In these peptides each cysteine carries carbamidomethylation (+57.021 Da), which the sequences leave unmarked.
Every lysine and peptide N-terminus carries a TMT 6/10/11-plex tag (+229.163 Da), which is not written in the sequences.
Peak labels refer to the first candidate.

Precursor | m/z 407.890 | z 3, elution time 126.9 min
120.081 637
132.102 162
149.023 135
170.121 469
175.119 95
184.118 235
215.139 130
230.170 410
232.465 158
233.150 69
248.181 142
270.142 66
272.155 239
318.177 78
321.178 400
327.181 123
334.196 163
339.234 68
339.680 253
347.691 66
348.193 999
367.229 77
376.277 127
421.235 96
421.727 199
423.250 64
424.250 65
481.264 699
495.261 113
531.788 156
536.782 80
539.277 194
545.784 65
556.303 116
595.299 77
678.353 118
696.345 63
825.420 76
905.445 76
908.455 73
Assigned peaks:
132.102  y(1) +I
233.150  y(2) +T
367.229  b(1) +H
184.118  b(1) 2+
424.250  b(2) +G
539.277  b(3) +D
270.142  b(3) 2+
348.193  b(4) 2+ +R
421.727  b(5) 2+ +F
495.261  b(6) 2+ +F
545.784  b(7) 2+ +T
215.139  y(2)-H2O
678.353  b(4)-NH3
339.680  b(4)-NH3 2+
825.420  b(5)-NH3
536.782  b(7)-H2O 2+
339.234  a(1)
120.081  imm. F
230.170  tag ion
Peptide: HGDRFFTI [high, 99%]
PTMs: only the fixed ones | Molecular formula: C54[13C]4H85N14[15N]O14 | Calculated monoisotopic mass: 1220.6505 Da | Explained intensity: 53% | Bonds covered: 7 of 7 | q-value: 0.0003 | Organism: Homo sapiens | Order taken from the database: none

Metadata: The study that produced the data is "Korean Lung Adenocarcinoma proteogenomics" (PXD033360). Taxon: Homo sapiens. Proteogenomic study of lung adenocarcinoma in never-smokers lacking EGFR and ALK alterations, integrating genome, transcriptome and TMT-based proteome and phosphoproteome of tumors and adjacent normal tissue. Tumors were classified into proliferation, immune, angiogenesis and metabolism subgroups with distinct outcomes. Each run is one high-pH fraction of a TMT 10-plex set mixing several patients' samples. The sample: material: lung tissue; clinical group: never-smoker lung adenocarcinoma without EGFR or ALK alteration; extract: tryptic peptides, high-pH reversed-phase fraction, global proteome; fraction: 21. The digestion used trypsin. The measurements used Q Exactive as the mass spectrometer and HCD for fragmentation.